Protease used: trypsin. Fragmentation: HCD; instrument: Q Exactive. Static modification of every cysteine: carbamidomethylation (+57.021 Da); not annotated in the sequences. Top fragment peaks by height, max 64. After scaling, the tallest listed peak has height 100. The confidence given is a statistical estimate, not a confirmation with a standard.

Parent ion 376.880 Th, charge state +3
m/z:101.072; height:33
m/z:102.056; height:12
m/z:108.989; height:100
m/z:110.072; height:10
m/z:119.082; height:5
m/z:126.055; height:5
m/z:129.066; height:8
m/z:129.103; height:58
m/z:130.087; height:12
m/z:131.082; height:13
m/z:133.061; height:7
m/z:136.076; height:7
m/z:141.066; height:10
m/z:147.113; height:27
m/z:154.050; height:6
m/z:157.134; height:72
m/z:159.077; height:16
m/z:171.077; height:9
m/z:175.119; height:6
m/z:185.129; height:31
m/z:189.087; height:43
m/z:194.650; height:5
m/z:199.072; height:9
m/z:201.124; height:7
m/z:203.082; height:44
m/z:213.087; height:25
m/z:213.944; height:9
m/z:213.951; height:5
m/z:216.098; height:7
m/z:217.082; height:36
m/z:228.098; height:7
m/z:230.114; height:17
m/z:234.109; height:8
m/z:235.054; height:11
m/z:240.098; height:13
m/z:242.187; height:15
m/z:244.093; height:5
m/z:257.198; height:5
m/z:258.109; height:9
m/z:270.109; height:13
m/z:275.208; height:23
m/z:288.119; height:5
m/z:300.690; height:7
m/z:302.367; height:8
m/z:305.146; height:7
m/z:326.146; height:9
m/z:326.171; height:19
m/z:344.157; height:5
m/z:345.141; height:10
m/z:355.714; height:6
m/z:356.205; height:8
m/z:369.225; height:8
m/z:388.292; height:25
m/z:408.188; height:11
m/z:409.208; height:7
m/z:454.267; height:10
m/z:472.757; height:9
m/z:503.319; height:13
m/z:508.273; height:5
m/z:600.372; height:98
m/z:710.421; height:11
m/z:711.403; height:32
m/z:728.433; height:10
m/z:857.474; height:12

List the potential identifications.
  LASEQPDIKK (firm)

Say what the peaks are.
* 147.113 = y1+
* 275.208 = y2+
* 388.292 = y3+
* 194.650 = y3++
* 503.319 = y4+
* 600.372 = y5+
* 300.690 = y5++
* 728.433 = y6+
* 857.474 = y7+
* 472.757 = y8++
* 508.273 = y9++
* 185.129 = b2+
* 129.103 = y1-H2O+
* 130.087 = y1-NH3+
* 257.198 = y2-H2O+
* 710.421 = y6-H2O+
* 711.403 = y6-NH3+
* 355.714 = y6-H2O++
* 356.205 = y6-NH3++
* 157.134 = a2+
* 270.109 = internal ASE-H2O
* 288.119 = internal ASE
* 326.171 = internal PDI
* 345.141 = internal SEQ
* 454.267 = internal PDIK
* 101.072 = Imm-Q
* 102.056 = Imm-E

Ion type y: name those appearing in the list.
y1, y2, y3, y4, y5, y6, y7, y8 and y9.

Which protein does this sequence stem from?
SPOR domain-containing protein (JBJ86_05245, A0AAN5PEV8), residues 388 to 397; it is shared, with other genes numbering 1.